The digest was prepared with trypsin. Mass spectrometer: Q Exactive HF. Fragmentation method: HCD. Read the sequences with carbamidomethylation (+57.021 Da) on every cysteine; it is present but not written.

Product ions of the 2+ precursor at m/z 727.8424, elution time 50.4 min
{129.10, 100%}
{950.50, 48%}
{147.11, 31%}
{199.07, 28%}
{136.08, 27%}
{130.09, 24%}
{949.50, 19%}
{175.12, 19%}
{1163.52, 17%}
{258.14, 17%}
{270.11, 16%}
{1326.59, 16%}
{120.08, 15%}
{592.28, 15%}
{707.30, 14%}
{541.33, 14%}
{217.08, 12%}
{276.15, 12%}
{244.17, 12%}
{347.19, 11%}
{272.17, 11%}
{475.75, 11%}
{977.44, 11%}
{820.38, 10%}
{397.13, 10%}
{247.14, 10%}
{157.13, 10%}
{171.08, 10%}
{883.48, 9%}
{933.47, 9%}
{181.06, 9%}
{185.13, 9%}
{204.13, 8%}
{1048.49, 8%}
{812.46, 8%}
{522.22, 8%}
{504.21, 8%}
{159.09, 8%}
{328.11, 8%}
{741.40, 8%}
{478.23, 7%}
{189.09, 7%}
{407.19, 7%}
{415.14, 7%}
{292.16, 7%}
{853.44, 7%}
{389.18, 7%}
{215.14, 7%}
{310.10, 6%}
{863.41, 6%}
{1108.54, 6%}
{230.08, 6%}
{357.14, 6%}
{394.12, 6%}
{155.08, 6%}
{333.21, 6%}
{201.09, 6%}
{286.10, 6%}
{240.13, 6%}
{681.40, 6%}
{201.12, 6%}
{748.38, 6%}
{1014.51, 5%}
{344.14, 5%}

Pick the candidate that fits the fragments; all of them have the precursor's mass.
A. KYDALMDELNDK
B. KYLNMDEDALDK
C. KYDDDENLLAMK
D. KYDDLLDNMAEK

Candidate D. b and y ions that find a matching peak: 8 for A, 4 for B, 8 for C and 17 for D.

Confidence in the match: almost certain, 99%
Identified fragments:
y1	147.11
y2	276.15
y3	347.19
y4	478.23
y5	592.28
y6	707.30
y7	820.38
y8	933.47
y9	1048.49
y10	1163.52
y11	1326.59
b2	292.16
b3	407.19
b4	522.22
b6	748.38
b7	863.41
b8	977.44
y1-H2O	129.10
y1-NH3	130.09
y2-H2O	258.14
b3-H2O	389.18
b4-H2O	504.21
int(DDL)	344.14
int(YDD)	394.12
Imm-Y	136.08